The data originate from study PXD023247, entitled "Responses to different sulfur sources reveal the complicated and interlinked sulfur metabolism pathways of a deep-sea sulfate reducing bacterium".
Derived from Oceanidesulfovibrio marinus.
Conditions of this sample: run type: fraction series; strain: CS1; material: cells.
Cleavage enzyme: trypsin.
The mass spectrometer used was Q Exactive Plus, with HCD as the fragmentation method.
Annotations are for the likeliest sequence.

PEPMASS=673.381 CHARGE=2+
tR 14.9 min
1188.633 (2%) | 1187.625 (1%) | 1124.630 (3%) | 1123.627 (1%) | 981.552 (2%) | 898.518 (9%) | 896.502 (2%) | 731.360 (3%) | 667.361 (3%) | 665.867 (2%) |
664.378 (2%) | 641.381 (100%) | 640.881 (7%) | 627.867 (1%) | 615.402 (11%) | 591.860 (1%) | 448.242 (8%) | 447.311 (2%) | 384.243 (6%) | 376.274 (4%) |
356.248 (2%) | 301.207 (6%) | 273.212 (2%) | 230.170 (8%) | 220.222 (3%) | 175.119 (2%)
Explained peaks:
  230.170 tag ion
  273.212 a1
  301.207 b1
  376.274 y1
  384.243 b2-CH4SO
  447.311 y2
  448.242 b2
  615.402 y4
  641.381 prec-CH4SO++
  664.378 prec-H2O++
  667.361 b5-CH4SO
  731.360 b5
  898.518 y7
  981.552 y8-CH4SO
Best match: (+229.16)-AM(+15.99)PGEPAAK(+229.16)
Reliability: confident
Modified residues: a TMT 6/10/11-plex tag on the N-terminus, oxidation on M2 and a TMT 6/10/11-plex tag on K9
Cleavages seen: 5 of 8
Taxon: Oceanidesulfovibrio marinus
Observed mass: 1344.747 Da
Order not shown by the fragments: P3-E5, P6-A7